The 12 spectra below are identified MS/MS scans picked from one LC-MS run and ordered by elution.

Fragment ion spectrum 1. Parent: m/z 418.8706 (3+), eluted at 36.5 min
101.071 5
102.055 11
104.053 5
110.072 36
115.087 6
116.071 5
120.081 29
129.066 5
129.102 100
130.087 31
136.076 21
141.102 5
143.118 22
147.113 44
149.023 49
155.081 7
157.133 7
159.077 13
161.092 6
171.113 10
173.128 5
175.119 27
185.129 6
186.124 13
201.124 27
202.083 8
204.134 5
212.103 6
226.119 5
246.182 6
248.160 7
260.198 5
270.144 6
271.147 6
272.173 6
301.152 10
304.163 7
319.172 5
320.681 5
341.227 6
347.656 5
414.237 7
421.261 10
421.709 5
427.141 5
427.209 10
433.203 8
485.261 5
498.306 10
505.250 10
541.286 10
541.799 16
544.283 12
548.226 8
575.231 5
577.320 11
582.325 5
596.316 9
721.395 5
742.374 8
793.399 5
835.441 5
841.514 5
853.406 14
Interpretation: TSNVPNHWSGR
Chance of being right: 90%
Also possible: -
Calculated mass: 1253.5901 Da
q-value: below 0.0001
Residues the ladder does not order: T1-V4, P5-H7, S9-G10
Fragment assignments:
immonium H 110.072
y1 175.119
y7 853.406
y7++ 427.209
y4 505.250
a2 161.092
y3 319.172

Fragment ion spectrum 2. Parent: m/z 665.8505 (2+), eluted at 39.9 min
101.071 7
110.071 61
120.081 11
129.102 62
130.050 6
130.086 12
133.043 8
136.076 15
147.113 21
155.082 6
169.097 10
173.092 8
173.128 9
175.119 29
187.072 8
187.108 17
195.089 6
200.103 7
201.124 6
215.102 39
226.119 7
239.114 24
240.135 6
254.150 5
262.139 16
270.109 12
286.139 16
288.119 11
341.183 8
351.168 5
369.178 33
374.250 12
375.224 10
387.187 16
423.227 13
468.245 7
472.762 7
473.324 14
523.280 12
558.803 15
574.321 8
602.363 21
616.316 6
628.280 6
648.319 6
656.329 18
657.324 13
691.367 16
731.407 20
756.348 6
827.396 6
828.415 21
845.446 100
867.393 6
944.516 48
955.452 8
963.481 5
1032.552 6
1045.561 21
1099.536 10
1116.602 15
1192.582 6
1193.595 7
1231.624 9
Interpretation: VDATVNEEVAKR
Chance of being right: 99%
Also possible: -
Calculated mass: 1329.6888 Da
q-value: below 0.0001
Residues the ladder does not order: A10-K11
Fragment assignments:
y7 845.446
y8 944.516
b2 215.102
b4-H2O 369.178
y1 175.119
y5 602.363
y7-NH3 828.415
y9 1045.561
y6 731.407
a2 187.108
b3 286.139
b4 387.187
y10++ 558.803
y10 1116.602
y4 473.324
y7++ 423.227
y3 374.250
int. DAT-H2O 270.109
y9++ 523.280
int. DAT 288.119
y11 1231.624
int. TV-CO 173.128
int. AT 173.092
int. DA 187.072
b5-H2O 468.245
y8++ 472.762
int. TV 201.124
int. AT-H2O 155.082
y11++ 616.316

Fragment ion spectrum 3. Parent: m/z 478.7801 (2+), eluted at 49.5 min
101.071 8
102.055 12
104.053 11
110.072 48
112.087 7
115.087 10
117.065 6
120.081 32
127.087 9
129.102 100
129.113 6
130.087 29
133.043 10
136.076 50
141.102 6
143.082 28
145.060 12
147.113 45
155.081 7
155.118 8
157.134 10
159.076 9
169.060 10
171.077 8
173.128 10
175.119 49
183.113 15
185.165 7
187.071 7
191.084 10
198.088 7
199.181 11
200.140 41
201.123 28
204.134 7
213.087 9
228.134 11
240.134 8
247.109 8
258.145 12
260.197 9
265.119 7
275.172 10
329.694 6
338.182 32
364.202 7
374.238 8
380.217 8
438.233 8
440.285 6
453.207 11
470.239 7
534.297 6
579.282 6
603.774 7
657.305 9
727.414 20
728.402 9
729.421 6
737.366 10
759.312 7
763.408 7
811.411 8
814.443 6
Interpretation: NIQNIVQK
Chance of being right: 95%
Also possible: -
Calculated mass: 955.5451 Da
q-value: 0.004
Residues the ladder does not order: N1-I2, Q3-N4
Fragment assignments:
y1-H2O 129.102
y1 147.113
a2 200.140
b3-H2O 338.182
y1-NH3 130.087
y2-NH3 258.145
b2 228.134
b4-NH3 453.207
y2 275.172
immonium Q 101.071
y3 374.238
b4 470.239
y6 729.421

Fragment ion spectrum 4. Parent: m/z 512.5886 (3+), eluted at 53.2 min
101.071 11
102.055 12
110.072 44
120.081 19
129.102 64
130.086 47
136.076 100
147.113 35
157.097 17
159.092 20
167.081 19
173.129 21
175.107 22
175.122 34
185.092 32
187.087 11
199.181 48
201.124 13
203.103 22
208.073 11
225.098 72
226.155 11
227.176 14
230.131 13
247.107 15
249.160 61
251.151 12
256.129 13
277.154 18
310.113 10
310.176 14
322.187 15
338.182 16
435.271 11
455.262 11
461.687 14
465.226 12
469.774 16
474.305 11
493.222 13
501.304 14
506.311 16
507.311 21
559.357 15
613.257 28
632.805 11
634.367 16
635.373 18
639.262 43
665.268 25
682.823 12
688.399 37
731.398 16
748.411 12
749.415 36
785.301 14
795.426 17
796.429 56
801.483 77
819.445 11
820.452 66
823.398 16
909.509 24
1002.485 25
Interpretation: LYAWGNSENPKEK
Chance of being right: 90%
Also possible: -
Calculated mass: 1534.7416 Da
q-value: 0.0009
Residues the ladder does not order: L1-Y2, A3-W4, G5-N9, P10-E12
Fragment assignments:
immonium Y 136.076
y1-H2O 129.102
a2 249.160
y1-NH3 130.086
y1 147.113
y9 1002.485
immonium W 159.092
b2 277.154
y4 501.304
immonium E 102.055
Probable second peptide in the scan: SHLETLGIR (2+), giving b2 225.098, b3 338.182, y5 559.357, y6 688.399, y7 801.483

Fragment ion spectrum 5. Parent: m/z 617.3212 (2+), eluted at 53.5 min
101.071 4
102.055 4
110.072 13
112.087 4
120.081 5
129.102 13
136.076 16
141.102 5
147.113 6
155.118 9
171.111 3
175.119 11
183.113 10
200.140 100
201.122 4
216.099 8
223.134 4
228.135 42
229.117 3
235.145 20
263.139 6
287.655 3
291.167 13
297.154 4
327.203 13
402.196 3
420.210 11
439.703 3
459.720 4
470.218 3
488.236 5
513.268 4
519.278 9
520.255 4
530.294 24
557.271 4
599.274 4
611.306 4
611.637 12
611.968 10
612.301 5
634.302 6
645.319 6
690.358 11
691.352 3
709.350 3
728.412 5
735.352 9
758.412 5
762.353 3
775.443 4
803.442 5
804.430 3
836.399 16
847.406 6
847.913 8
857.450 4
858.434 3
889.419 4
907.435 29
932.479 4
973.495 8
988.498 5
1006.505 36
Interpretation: NIVATTDVESGK
Chance of being right: 99%
Also possible: -
Calculated mass: 1232.6248 Da
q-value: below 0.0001
Residues the ladder does not order: N1-I2, S10-G11
Fragment assignments:
a2 200.140
b2 228.135
y10 1006.505
y9 907.435
y8 836.399
y3 291.167
b3 327.203
y1-H2O 129.102
y4 420.210
y7 735.352
y5 519.278
y6 634.302
y1 147.113
y10-H2O 988.498
immonium E 102.055
int. VE-CO 201.122
y9-H2O 889.419
int. VA 171.111
y4-H2O 402.196
int. VE 229.117
Probable second peptide in the scan: RFESIGLENTEENRR (3+), giving y1 175.119, b4 520.255, b6 690.358, b7 803.442, b8 932.479

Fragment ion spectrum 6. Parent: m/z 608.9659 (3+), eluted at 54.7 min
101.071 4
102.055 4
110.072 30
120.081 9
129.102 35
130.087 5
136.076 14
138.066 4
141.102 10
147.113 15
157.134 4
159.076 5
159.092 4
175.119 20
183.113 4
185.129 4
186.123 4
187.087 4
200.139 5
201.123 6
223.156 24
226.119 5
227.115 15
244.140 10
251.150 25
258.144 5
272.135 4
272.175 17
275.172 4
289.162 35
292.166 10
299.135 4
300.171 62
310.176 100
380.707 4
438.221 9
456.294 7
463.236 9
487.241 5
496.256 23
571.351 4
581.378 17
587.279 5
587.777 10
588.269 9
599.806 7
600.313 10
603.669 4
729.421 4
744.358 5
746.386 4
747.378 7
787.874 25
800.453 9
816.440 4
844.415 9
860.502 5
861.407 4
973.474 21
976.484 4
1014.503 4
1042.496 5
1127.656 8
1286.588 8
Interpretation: HLSLAEPSDDRSLDNR
Chance of being right: 99%
Also possible: -
Calculated mass: 1823.8762 Da
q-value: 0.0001
Residues the ladder does not order: L4-E6, P7-D9, R11-D14
Fragment assignments:
y2 289.162
immonium H 110.072
y14++ 787.874
b2 251.150
a2 223.156
y1 175.119
y10++ 587.777
y7++ 438.221
y15++ 844.415
y5-NH3 587.279
y13++ 744.358
y6++ 380.707
immonium E 102.055
y2-NH3 272.135

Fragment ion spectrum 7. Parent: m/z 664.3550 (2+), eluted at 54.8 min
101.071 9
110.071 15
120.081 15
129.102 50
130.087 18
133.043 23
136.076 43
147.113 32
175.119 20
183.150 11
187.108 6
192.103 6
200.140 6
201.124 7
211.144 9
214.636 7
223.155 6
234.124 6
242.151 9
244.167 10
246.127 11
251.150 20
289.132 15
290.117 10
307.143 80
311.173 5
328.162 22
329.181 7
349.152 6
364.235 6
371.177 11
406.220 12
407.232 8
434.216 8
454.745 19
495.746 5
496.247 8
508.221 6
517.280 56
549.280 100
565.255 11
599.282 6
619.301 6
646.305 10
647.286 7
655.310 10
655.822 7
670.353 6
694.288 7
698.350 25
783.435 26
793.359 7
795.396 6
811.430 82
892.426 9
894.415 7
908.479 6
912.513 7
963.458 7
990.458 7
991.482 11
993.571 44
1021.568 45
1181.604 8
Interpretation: SPEREVIPIC[Carbamidomethyl]K
Chance of being right: 99%
Also possible: -
Calculated mass: 1326.6966 Da
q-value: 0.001
Residues the ladder does not order: S1-E5
Fragment assignments:
b7 811.430
y2 307.143
y4 517.280
y1-H2O 129.102
b9 1021.568
a9 993.571
y1 147.113
a7 783.435
b6 698.350
immonium C(cam) 133.043
b8++ 454.745
y1-NH3 130.087
y2-H2O 289.132
b7++ 406.220
int. PIC[Carbamidomethyl] 371.177
y2-NH3 290.117
b10 1181.604
b5 599.282
a6 670.353
b8 908.479

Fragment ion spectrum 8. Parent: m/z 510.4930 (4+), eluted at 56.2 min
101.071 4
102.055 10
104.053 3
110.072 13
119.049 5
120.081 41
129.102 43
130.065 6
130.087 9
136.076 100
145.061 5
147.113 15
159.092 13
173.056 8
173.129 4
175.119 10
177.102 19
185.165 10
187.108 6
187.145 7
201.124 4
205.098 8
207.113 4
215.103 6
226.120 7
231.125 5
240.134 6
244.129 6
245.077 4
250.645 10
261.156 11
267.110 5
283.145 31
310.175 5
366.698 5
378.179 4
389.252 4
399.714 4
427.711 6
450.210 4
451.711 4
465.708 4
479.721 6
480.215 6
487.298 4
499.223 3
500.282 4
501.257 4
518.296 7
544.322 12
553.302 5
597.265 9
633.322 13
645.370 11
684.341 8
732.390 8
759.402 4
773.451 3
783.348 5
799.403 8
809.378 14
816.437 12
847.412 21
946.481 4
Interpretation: YFSDKHEWVDVDEKNK
Chance of being right: 99%
Also possible: -
Calculated mass: 2037.9432 Da
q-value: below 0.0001
Residues the ladder does not order: Y1-W8
Fragment assignments:
immonium Y 136.076
y1-H2O 129.102
immonium F 120.081
y7+++ 283.145
y7 847.412
y1 147.113
y5 633.322
immonium W 159.092
immonium H 110.072
y2 261.156
immonium E 102.055
y4-H2O++ 250.645
y1-NH3 130.087
y6 732.390
y4 518.296
y2-NH3 244.129
int. VD 215.103
int. VD-CO 187.108
y6++ 366.698
int. HE 267.110
y3 389.252
y4-H2O 500.282
int. DE 245.077
y8 946.481

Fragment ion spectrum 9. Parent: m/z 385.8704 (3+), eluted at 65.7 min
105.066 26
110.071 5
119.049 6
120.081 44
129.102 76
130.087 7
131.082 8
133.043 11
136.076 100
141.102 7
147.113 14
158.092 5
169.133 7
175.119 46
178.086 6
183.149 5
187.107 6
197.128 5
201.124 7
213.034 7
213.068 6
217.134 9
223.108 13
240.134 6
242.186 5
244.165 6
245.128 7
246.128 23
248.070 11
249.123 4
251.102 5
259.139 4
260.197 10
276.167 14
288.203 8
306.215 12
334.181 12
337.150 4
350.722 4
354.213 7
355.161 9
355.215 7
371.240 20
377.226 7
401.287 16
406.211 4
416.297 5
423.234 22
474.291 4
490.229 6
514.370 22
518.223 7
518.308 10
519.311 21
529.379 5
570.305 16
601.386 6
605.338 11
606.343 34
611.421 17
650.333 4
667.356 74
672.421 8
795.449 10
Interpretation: SC[Carbamidomethyl]IKPFFTR
Chance of being right: 99%
Also possible: -
Calculated mass: 1154.5907 Da
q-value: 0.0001
Residues the ladder does not order: S1-C2
Fragment assignments:
y5 667.356
y1 175.119
immonium F 120.081
y3 423.234
y4 570.305
y2 276.167
y5++ 334.181
b2 248.070
immonium C(cam) 133.043
y6 795.449
b4++ 245.128
y1-NH3 158.092
y3-NH3 406.211
y2-NH3 259.139
y5-NH3 650.333

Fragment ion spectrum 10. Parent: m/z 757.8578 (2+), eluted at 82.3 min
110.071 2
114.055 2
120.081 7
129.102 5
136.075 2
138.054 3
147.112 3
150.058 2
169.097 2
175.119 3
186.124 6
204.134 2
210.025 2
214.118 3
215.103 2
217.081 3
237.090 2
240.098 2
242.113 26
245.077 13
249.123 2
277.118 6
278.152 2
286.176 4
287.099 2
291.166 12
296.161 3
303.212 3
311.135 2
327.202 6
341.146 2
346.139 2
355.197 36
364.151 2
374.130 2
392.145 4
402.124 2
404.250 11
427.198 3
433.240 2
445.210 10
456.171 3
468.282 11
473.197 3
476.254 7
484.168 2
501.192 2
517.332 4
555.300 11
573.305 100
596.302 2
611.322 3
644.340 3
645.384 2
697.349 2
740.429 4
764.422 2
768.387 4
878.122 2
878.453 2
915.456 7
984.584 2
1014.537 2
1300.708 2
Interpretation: VDGNDVFATYNATK
Chance of being right: 90%
Also possible: -
Calculated mass: 1513.7049 Da
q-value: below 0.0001
Residues the ladder does not order: V1-D2, G3-D5, N11-T13
Fragment assignments:
immonium F 120.081
y8 915.456
y1-H2O 129.102
y7 768.387
a5 473.197
y1 147.112
immonium Y 136.075
y6 697.349
y5 596.302
b2 215.103
b5-NH3 484.168
y4 433.240
b5 501.192

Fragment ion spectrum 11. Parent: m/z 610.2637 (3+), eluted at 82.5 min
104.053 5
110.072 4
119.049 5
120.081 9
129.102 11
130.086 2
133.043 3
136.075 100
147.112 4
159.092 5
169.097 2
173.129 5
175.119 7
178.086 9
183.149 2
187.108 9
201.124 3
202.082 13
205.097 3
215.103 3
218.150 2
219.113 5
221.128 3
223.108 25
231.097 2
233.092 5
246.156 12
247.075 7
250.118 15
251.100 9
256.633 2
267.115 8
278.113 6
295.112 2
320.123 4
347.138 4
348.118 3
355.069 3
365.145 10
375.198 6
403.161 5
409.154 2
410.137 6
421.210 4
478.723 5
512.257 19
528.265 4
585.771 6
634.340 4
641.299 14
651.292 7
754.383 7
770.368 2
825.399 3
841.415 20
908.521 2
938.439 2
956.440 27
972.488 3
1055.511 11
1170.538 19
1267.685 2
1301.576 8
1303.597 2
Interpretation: YSNYMDVDSLEHEAR
Chance of being right: 99%
Also possible: -
Calculated mass: 1827.7734 Da
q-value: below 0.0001
Residues the ladder does not order: Y1-S2
Fragment assignments:
immonium Y 136.075
y8 956.440
a2 223.108
y7 841.415
y10 1170.538
y4 512.257
int. NY-CO 250.118
y5 641.299
int. SN 202.082
y2 246.156
y9 1055.511
b3 365.145
b2 251.100
int. DV-CO 187.108
y11 1301.576
int. YM-CO 267.115
y6 754.383
y1 175.119
y11++ 651.292
int. MD 247.075
int. NY 278.113
int. YMD 410.137
y10++ 585.771
y3 375.198
b2-H2O 233.092
immonium M 104.053
y8++ 478.723
int. SL-CO 173.129
immonium H 110.072
y7++ 421.210
b3-H2O 347.138
int. SL 201.124
b3-NH3 348.118
int. DV 215.103
y8-H2O 938.439
y4++ 256.633
int. NYM 409.154
int. YM 295.112

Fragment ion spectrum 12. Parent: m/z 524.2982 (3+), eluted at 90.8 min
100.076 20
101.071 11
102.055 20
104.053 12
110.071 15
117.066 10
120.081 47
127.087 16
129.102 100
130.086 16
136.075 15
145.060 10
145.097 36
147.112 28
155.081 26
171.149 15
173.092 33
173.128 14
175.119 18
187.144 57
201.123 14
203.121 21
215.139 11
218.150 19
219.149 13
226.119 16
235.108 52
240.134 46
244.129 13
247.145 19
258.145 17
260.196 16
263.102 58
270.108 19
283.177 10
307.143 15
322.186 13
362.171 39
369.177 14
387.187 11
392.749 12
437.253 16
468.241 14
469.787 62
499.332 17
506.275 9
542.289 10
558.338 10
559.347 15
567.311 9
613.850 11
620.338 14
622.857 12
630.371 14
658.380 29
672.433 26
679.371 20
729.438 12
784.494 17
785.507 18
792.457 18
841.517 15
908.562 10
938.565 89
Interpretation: ATDFVVPGPGKLEIK
Chance of being right: 90%
Also possible: -
Calculated mass: 1569.8766 Da
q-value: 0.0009
Residues the ladder does not order: A1-T2, D3-V6, P9-E13
Fragment assignments:
y1-H2O 129.102
y9 938.565
y9++ 469.787
immonium F 120.081
int. DFV 362.171
a2 145.097
b2 173.092
y1 147.112
b2-H2O 155.081
immonium E 102.055
b3-H2O 270.108
y7 784.494
y2 260.196
int. PGPGK 437.253
y1-NH3 130.086
y8 841.517
y7++ 392.749
int. PGK 283.177
Probable second peptide in the scan: GSLAESDKIILEVAK (3+), giving b2 145.060, y2 218.150, b3 258.145, y5 559.347, y6 672.433, y7 785.507

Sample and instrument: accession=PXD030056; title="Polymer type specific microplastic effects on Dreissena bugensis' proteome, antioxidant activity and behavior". In terms of species, the sample is from Dreissena rostriformis bugensis. Conditions of this sample: material: digestive gland. Enzymatic digestion was performed using trypsin. The measurements were made on Q Exactive HF-X.